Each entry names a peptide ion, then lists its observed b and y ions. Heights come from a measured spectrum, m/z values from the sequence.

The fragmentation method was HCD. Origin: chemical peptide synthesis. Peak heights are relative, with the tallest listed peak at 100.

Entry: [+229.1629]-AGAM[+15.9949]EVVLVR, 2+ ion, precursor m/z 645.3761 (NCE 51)
175.119:100 y1; 429.266:56 b3; 358.229:29 b2
301.207:28 b1; 585.408:15 y5; 274.187:13 y2
705.344:11 b5; 387.271:10 y3; 714.451:9 y6
576.301:8 b4; 486.340:5 y4; 804.412:1 b6

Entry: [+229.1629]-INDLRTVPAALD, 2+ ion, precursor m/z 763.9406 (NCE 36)
572.324:100 b3; 640.880:68 b10^2; 955.557:54 y9
697.422:34 b11^2; 605.361:31 b9^2; 486.256:24 y5
343.254:19 b1; 521.316:14 b7^2; 247.129:10 y2
471.782:10 b6^2; 1184.627:10 y11; 457.297:8 b2
569.843:8 b8^2; 685.408:5 b4; 1041.625:5 b7
1280.752:5 b10; 318.166:3 y3; 841.509:3 b5
1209.715:3 b9; 585.324:2 y6; 842.473:2 y8
942.557:2 b6; 1070.584:2 y10

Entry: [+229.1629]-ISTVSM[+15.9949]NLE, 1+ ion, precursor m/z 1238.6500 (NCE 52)
430.286:100 b2; 343.254:97 b1; 531.334:42 b3
630.402:11 b4; 717.434:6 b5; 148.060:2 y1

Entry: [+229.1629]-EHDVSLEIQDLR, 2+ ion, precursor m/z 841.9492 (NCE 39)
288.203:100 y2; 611.299:49 b3; 359.213:25 b1
175.119:23 y1; 1072.600:20 y9; 496.272:18 b2
1039.526:14 b7; 644.373:9 y5; 710.367:9 b4
797.399:9 b5; 1395.695:9 b10; 520.267:8 b7^2
910.483:8 b6; 1324.686:8 y11; 973.531:7 y8
1187.627:7 y10; 403.230:4 y3; 886.499:4 y7
773.415:3 y6; 1152.610:3 b8

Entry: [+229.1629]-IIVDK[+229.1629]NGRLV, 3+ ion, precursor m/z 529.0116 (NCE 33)
458.301:100 y6^2; 670.434:31 b4; 621.890:26 y9^2
514.349:18 b5^2; 343.254:15 b1; 456.338:12 b2
565.348:10 y8^2; 571.371:10 b6^2; 231.170:9 y2
599.882:8 b7^2; 515.814:5 y7^2; 118.086:4 y1
555.407:4 b3; 444.293:2 y4; 558.336:1 y5

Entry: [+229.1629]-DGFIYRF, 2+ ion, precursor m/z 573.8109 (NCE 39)
549.287:100 b3; 662.371:55 b4; 345.197:42 b1
802.425:37 y6; 402.219:20 b2; 166.086:14 y1
491.271:13 b6^2; 825.434:12 b5; 322.187:6 y2
485.251:5 y3; 598.335:5 y4; 745.403:1 y5

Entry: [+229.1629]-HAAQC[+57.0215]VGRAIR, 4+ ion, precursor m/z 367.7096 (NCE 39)
367.229:100 b1; 184.118:37 b1^2; 175.119:36 y1
438.266:25 b2; 416.235:24 y7^2; 480.264:15 y8^2
515.782:14 y9^2; 509.303:13 b3; 336.219:11 y6^2
359.240:11 y3; 219.637:9 b2^2; 286.685:9 y5^2
288.203:4 y2; 551.301:4 y10^2; 255.155:3 b3^2
319.185:3 b4^2; 572.363:3 y5; 515.341:2 y4
637.362:2 b4; 258.174:1 y4^2

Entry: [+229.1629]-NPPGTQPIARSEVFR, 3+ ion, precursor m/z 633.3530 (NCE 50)
344.213:100 b1; 175.119:56 y1; 421.256:26 y3
637.330:18 y5; 441.266:17 b2; 595.340:14 b4
322.187:8 y2; 696.388:6 b5; 550.298:4 y4
652.359:4 y11^2; 824.446:4 b6; 537.806:3 y9^2
538.319:2 b3; 729.397:2 y13^2; 680.870:1 y12^2
864.469:1 y7; 977.553:1 y8; 1074.605:1 y9

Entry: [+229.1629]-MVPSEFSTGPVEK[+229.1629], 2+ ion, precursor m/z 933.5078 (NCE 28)
460.279:100 b2; 1406.736:44 y11; 361.211:38 b1
376.276:20 y1; 758.461:13 y5; 505.318:9 y2
946.541:9 y7; 701.440:8 y4; 703.872:7 y11^2
773.406:7 b5; 859.509:7 y6; 1093.609:7 y8
753.406:5 y12^2; 920.475:5 b6; 1007.507:4 b7
1505.805:4 y12; 1108.555:3 b8; 1165.576:3 b9
1361.697:3 b11; 1490.740:3 b12; 644.364:2 b4
1222.652:2 y9; 1309.684:2 y10; 557.332:1 b3